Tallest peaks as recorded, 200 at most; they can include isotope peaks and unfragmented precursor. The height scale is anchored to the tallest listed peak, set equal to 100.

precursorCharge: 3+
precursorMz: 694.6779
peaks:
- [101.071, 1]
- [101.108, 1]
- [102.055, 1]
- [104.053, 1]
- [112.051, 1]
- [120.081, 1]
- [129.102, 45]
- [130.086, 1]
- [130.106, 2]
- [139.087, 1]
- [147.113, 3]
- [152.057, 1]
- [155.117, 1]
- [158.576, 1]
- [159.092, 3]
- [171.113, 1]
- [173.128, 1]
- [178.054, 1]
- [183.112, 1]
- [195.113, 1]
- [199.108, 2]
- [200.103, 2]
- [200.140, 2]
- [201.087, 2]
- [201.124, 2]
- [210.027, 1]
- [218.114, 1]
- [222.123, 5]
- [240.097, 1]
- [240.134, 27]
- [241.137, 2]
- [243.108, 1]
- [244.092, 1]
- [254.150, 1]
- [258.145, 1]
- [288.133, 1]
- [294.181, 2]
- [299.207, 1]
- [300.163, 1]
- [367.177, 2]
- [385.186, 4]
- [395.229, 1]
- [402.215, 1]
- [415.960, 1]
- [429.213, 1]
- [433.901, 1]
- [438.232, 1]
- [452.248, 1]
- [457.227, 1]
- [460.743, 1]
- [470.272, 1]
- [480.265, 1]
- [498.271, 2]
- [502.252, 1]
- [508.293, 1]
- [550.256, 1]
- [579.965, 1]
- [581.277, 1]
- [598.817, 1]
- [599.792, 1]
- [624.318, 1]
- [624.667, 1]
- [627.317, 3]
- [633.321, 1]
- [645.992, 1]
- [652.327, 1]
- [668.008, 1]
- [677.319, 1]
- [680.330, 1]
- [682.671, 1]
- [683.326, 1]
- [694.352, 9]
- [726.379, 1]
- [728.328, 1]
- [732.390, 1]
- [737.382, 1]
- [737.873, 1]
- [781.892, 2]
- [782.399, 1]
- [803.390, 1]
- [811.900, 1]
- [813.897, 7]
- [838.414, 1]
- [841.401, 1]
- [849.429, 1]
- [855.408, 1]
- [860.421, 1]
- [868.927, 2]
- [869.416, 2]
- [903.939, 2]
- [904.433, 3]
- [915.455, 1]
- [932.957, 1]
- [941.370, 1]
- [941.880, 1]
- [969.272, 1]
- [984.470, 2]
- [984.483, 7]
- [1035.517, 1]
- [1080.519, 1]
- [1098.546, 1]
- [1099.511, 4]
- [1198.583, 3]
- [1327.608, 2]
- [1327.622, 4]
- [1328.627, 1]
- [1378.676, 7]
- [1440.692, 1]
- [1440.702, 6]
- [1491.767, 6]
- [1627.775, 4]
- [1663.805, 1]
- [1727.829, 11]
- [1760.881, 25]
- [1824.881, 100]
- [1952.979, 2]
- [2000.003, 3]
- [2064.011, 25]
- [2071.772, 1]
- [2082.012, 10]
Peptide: EKPTWLEVDAGKM(ox)EGTFK
P(correct): 0.99
Mods: oxidation on M13 | Formula: C93H144N22O30S | Calculated monoisotopic mass: 2081.0139 Da | Bond coverage: 15 of 17 | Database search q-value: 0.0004 | Protein match: Small ribosomal subunit protein uS4 (rpsD, P0A7W0) | Protein's organism: Escherichia coli
Fragment ions:
imm K: 101.108
a1: 102.055
imm M: 104.053
imm F: 120.081
y1-18: 129.102
y1-17: 130.086
y1-18 isotope: 130.106
y1: 147.113
imm W: 159.092
int. PT-28: 171.113
int. PT: 199.108
y4-17^2+: 218.114
b2-18: 240.134
b2-18 isotope: 241.137
int. DAG: 244.092
b2: 258.145
int. TW: 288.133
y2: 294.181
int. PTW-18: 367.177
int. PTW: 385.186
y3: 395.229
int. WLE: 429.213
b4-18: 438.232
y4: 452.248
y8^2+: 457.227
int. PTWL: 498.271
y10^2+: 550.256
y11^2+: 599.792
b5-18: 624.318
int. PTWLE: 627.317
int. PTWLEV: 726.379
y6: 728.328
y14-64^2+: 781.892
y14-64^2+ isotope: 782.399
y14^2+: 813.897
y7-18: 838.414
y15-18^2+: 855.408
y16-18^2+: 903.939
y16-17^2+: 904.433
y9: 984.483
y10-64: 1035.517
b9: 1098.546
y10: 1099.511
y11: 1198.583
y12: 1327.622
y12 isotope: 1328.627
y13: 1440.702
y15: 1727.829
y16-64: 1760.881
y16: 1824.881
y17: 1952.979
precursor: 2082.012

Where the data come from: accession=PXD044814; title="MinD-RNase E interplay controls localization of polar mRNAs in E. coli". This one is from Escherichia coli. Sample conditions: strain: chi1488 (minicell-producing); material: minicells (cell poles); extract: anti-GFP pull-down of MS2-GFP-bound RNA, on-bead tryptic digest. Digestion of the proteins employed trypsin. Spectra from Q Exactive Plus. Fragment peaks have been charge-reduced to 1+ wherever their charge could be determined.